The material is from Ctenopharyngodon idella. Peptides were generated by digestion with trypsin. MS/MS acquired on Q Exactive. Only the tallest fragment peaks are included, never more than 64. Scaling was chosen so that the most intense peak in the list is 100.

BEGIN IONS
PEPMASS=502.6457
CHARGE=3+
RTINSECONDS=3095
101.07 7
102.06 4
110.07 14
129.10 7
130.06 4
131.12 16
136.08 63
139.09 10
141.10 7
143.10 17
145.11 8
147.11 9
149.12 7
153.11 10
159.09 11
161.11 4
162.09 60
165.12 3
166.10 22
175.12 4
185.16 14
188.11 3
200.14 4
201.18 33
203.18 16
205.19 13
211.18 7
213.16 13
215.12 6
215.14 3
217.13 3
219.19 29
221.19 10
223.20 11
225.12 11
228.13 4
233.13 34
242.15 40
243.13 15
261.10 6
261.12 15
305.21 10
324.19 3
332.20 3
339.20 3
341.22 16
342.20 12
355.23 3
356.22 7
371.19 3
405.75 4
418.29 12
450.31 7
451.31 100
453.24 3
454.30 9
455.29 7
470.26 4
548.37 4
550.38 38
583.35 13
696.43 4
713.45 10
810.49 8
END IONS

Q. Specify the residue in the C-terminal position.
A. Lysine, K.

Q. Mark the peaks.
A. 451.31 is y(1), 550.38 is y(2), 713.45 is y(3), 810.49 is y(4), 405.75 is y(4)(2+), 242.15 is b(2), 341.22 is b(3), 454.30 is b(4), 583.35 is b(5), 696.43 is b(6), 225.12 is b(2)-NH3, 324.19 is b(3)-NH3, 342.20 is int(VLE), 356.22 is int(LEL), 455.29 is int(VLEL), 470.26 is int(QVLE), 101.07 is immonium Q, 102.06 is immonium E, 136.08 is immonium Y, 305.21 is intact tag

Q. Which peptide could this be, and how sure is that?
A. LQVLELPYVK[+304.2054], 0.99